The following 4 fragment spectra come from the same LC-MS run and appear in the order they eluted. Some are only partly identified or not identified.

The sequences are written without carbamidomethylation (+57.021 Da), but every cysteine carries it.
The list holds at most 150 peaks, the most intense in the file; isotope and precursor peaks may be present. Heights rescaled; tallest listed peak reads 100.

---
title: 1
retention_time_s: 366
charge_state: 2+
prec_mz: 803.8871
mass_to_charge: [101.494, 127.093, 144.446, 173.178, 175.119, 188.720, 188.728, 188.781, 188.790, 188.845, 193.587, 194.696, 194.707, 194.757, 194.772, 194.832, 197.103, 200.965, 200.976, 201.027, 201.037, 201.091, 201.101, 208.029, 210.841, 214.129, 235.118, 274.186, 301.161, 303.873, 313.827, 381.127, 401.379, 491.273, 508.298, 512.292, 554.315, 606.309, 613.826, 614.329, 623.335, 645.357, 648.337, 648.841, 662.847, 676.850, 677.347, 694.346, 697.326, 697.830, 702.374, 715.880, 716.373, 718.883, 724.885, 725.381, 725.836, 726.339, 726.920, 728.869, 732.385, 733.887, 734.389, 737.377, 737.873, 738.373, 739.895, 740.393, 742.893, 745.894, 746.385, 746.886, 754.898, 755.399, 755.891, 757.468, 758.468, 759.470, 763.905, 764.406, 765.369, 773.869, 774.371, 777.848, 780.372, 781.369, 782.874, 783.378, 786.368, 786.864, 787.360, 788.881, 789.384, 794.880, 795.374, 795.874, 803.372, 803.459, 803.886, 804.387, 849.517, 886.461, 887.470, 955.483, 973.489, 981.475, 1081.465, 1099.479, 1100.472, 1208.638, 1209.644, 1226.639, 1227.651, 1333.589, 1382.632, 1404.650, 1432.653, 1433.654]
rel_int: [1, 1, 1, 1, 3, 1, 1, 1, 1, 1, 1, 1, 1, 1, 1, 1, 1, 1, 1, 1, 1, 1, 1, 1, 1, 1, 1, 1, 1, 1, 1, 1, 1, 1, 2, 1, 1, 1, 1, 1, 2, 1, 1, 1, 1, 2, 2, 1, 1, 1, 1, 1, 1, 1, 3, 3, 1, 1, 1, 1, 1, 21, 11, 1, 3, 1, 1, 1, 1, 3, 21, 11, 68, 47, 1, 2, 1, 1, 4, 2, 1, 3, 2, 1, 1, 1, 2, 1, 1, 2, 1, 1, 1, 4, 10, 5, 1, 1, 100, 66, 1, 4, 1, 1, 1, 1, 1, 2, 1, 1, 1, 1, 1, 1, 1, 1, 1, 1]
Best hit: GRSPRS[+79.9663]PSGHPHVR (low); or GRS[+79.9663]PRSPSGHPHVR (very low)
Same sequence; the site is what is uncertain.
Fragment assignments, taking the likeliest candidate: 175.12 y1, 197.10 b2-NH3, 214.13 b2, 235.12 int HP, 274.19 y2, 301.16 b3, 491.27 y4-NH3, 508.30 y4, 554.32 b5, 623.34 b6-H3PO4, 645.36 y5, 648.34 y12-H3PO4++, 648.84 y12-H3PO4++ isotope, 697.33 y12++, 697.83 y12++ isotope, 702.37 y6, 754.90 precursor-H3PO4++, 755.40 precursor-H3PO4++ isotope, 794.88 precursor-H2O++, 795.37 precursor-NH3++, 795.87 precursor-NH3++ isotope, 803.89 precursor++, 804.39 precursor++ isotope, 886.46 y8, 887.47 y8 isotope, 955.48 y9-H3PO4, 1081.47 b10-H2O, 1099.48 b10, 1208.64 y11-H3PO4, 1209.64 y11-H3PO4 isotope, 1333.59 b12, 1432.65 b13, 1433.65 b13 isotope

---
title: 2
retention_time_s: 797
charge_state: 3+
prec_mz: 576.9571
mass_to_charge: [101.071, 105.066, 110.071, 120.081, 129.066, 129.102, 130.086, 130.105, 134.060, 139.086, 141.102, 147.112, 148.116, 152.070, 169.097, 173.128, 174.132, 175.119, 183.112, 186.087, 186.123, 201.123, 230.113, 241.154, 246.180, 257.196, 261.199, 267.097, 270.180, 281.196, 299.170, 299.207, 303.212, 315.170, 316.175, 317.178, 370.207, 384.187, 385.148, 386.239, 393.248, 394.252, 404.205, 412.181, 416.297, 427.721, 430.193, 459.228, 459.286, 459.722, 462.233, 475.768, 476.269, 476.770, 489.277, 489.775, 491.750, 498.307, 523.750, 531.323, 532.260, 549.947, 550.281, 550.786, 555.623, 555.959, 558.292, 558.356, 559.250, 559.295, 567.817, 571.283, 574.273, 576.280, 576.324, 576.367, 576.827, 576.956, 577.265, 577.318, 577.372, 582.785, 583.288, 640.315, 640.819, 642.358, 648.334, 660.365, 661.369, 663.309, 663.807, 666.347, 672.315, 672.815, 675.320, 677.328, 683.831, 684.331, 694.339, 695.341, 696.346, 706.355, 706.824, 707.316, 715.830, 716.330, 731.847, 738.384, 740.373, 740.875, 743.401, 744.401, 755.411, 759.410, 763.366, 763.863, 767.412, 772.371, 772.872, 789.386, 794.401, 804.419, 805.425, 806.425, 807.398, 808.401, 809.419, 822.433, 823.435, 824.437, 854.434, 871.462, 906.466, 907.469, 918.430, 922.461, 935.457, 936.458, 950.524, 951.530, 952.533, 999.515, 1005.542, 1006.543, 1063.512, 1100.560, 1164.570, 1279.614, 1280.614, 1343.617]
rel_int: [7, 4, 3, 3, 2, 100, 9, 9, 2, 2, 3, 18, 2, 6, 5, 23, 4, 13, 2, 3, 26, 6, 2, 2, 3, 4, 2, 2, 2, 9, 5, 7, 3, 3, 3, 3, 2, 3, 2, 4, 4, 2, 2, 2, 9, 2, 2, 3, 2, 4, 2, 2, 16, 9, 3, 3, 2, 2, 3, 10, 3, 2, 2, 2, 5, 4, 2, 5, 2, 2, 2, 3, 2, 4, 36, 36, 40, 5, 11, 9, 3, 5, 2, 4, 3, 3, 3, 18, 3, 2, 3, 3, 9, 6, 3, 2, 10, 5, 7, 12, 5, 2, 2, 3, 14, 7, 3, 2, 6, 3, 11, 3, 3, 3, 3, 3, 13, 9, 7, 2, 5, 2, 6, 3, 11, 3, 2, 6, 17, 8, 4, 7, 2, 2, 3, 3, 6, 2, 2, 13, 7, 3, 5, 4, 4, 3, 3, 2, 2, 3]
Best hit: GKLSYTQQM[+31.9898]EDLKR (fairly high)
Precursor error: -1.0 ppm
Bond coverage: 9 of 13
Fragment assignments: 101.07 Imm-Q, 141.10 b3-H2O++, 169.10 b2-NH3, 175.12 y1, 186.12 b2, 281.20 b3-H2O, 299.21 b3, 303.21 y2, 386.24 b4, 416.30 y3, 531.32 y4, 571.28 precursor-NH3+++, 576.96 precursor+++, 642.36 y5-H2O, 660.37 y5, 661.37 y5 isotope, 663.31 y10-H2O++, 663.81 y10-NH3++, 672.32 y10++, 672.82 y10++ isotope, 706.82 y11-H2O++, 707.32 y11-NH3++, 715.83 y11++, 716.33 y11++ isotope, 763.37 y12-H2O++, 763.86 y12-NH3++, 772.37 y12++, 772.87 y12++ isotope, 906.47 b8, 907.47 b8 isotope, 1343.62 y10

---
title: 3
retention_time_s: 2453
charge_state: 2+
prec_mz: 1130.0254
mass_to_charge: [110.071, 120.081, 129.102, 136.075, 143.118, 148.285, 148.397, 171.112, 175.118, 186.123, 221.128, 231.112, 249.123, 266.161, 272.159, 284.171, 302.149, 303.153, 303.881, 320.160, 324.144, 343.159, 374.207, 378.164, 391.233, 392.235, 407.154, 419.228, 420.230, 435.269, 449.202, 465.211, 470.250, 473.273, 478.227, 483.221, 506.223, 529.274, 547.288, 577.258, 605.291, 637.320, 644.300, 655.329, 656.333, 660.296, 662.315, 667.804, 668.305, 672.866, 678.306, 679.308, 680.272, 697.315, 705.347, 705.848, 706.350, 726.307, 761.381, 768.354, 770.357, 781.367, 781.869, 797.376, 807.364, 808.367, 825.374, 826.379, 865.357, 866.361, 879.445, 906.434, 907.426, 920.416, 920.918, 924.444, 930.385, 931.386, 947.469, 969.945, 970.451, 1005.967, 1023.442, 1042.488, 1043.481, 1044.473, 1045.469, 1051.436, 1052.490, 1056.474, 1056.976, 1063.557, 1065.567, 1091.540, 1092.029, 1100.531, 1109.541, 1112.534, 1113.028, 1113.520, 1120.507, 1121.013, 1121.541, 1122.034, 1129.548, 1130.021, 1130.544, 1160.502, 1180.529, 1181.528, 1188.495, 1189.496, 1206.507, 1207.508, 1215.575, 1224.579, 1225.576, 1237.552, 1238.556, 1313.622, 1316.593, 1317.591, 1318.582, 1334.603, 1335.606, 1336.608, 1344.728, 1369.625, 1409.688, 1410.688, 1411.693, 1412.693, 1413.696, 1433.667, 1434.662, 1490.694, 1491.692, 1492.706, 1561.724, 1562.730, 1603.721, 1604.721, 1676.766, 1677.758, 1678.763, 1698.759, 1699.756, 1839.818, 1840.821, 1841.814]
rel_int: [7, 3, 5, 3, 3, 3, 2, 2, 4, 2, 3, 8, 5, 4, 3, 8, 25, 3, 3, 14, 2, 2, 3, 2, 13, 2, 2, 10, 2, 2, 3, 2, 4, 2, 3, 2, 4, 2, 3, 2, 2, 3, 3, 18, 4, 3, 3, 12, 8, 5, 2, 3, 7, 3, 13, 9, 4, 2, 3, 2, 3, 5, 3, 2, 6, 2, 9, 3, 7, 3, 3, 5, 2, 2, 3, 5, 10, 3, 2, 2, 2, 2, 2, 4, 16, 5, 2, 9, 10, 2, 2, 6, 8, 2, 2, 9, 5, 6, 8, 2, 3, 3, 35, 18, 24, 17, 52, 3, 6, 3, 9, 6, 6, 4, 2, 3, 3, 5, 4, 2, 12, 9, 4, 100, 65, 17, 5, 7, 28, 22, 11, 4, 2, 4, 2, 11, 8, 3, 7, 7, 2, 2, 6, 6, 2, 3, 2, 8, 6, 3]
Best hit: FTAVYDAGVPGHLCDGQWHK via the M+1 peak (high)
Bond coverage: 17 of 19
Fragment assignments: 110.07 Imm-H, 120.08 Imm-F, 129.10 y1-H2O, 136.08 Imm-Y, 143.12 int AV-CO, 171.11 int AV, 221.13 a2, 231.11 b2-H2O, 249.12 b2, 266.16 y2-H2O, 272.16 int TAV, 284.17 y2, 302.15 b3-H2O, 303.15 b3-H2O isotope, 320.16 b3, 324.14 int WH, 343.16 int DAGV, 378.16 int VYD, 391.23 a4, 392.24 a4 isotope, 407.15 int YDAG, 419.23 b4, 420.23 b4 isotope, 449.20 int AVYD, 470.25 y3, 655.33 y5, 656.33 y5 isotope, 667.80 y11++, 668.31 y11++ isotope, 679.31 b6-H2O, 697.32 b6, 768.35 b7, 770.36 y6, 781.37 y14++, 781.87 y14++ isotope, 797.38 a8, 807.36 b8-H2O, 808.37 b8-H2O isotope, 825.37 b8, 826.38 b8 isotope, 906.43 b9-H2O, 920.42 y16++, 920.92 y16++ isotope, 924.44 b9, 930.39 y7, 931.39 y7 isotope, 969.95 y17++, 970.45 y17++ isotope, 1056.47 b19++, 1056.98 b19++ isotope, 1180.53 y9, 1181.53 y9 isotope, 1215.58 b12, 1237.55 y10, 1238.56 y10 isotope, 1316.59 y11-H2O, 1317.59 y11-H2O isotope, 1334.60 y11, 1335.61 y11 isotope, 1336.61 y11 2nd isotope, 1433.67 y12, 1434.66 y12 isotope, 1490.69 y13, 1491.69 y13 isotope, 1492.71 y13 2nd isotope, 1561.72 y14, 1562.73 y14 isotope, 1603.72 b15, 1604.72 b15 isotope, 1676.77 y15, 1677.76 y15 isotope, 1678.76 y15 2nd isotope, 1839.82 y16, 1840.82 y16 isotope, 1841.81 y16 2nd isotope

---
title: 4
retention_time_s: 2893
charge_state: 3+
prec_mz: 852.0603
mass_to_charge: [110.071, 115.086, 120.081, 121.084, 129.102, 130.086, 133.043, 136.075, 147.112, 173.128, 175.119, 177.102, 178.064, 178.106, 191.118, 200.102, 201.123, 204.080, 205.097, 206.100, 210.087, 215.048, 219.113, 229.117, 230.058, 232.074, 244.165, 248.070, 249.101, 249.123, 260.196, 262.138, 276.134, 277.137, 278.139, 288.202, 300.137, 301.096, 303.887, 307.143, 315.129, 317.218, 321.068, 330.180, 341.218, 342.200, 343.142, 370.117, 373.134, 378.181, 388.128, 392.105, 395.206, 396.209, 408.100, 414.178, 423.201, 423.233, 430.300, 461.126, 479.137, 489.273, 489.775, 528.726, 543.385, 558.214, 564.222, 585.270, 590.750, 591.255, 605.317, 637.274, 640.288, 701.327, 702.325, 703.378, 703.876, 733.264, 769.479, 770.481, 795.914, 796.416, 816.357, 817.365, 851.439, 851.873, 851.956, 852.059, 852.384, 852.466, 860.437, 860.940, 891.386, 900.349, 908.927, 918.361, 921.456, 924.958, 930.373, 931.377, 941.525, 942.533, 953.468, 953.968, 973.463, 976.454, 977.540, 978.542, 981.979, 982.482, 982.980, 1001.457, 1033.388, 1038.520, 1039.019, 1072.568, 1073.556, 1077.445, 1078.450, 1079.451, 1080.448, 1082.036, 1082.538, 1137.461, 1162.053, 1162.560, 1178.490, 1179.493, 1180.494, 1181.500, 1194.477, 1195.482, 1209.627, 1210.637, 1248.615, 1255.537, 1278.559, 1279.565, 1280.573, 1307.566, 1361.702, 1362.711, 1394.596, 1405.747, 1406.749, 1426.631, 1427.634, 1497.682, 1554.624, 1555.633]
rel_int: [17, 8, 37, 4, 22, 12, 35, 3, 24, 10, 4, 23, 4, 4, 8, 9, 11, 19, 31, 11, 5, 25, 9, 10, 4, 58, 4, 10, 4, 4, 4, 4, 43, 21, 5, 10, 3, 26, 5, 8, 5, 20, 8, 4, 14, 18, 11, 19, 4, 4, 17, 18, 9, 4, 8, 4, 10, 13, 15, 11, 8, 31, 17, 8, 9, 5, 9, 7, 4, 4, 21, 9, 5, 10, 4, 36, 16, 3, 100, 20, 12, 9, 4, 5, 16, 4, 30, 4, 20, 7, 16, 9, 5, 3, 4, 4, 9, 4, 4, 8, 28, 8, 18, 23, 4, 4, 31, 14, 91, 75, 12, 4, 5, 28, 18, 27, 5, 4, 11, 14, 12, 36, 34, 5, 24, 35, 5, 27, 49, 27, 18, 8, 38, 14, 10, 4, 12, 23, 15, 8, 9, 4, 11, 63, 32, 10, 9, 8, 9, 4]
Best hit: ACCSLGGEQ[+0.9840]GQPVHMGDPELLGIK (fairly high)
Precursor error: -2.8 ppm
Bond coverage: 18 of 23
Fragment assignments: 110.07 Imm-H, 129.10 y1-H2O, 130.09 y1-NH3, 133.04 Imm-C(cam), 147.11 y1, 173.13 int SL-CO, 201.12 int SL, 204.08 a2, 230.06 int CS-H2O, 232.07 b2, 248.07 int CS, 260.20 y2, 315.13 int Q[+0.9840]GQ, 317.22 y3, 321.07 int CC, 373.13 int GGEQ[+0.9840], 392.11 b3, 408.10 int CCS, 430.30 y4, 461.13 b4-H2O, 479.14 b4, 543.39 y5, 605.32 y11++, 637.27 int PVHMGD, 703.38 y13++, 703.88 y13++ isotope, 769.48 y7, 770.48 y7 isotope, 795.91 y15++, 796.42 y15++ isotope, 852.06 precursor+++, 860.44 y16++, 860.94 y16++ isotope, 924.96 y17++, 941.53 y9, 942.53 y9 isotope, 953.47 y18++, 953.97 y18++ isotope, 973.46 y19-NH3++, 981.98 y19++, 982.48 y19++ isotope, 982.98 y19++ 2nd isotope, 1038.52 y20++, 1039.02 y20++ isotope, 1072.57 y10, 1082.04 y21++, 1082.54 y21++ isotope, 1162.05 y22++, 1162.56 y22++ isotope, 1209.63 y11, 1210.64 y11 isotope, 1405.75 y13, 1406.75 y13 isotope

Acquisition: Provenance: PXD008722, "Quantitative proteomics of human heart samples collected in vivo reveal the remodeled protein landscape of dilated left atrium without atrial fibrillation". The sample was sourced from Homo sapiens. Experimental condition: material: right atrium biopsy; clinical group: mitral valve regurgitation; fraction: 12. Proteolytic enzyme: trypsin. Instrument: Q Exactive, HCD.